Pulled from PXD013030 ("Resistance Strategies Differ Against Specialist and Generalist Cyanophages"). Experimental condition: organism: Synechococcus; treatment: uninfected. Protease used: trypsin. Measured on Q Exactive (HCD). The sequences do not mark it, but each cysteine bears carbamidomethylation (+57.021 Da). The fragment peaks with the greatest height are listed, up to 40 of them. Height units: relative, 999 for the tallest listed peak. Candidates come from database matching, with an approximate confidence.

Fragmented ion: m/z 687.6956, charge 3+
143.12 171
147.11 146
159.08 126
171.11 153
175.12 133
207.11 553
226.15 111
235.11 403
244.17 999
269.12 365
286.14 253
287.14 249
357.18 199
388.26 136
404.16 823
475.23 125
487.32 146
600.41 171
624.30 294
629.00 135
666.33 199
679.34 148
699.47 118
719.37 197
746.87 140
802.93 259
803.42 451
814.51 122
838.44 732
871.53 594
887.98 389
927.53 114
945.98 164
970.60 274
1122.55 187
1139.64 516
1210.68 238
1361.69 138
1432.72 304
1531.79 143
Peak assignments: 175.12 y1 | 1122.55 y11 | 746.87 y14++ | 803.42 y15++ | 945.98 y18++ | 171.11 b2 | 286.14 b3 | 357.18 b4 | 143.12 a2
ID: VADAVIEQLN[Deamidated]GKDFGGSALR
Probability correct: 0.70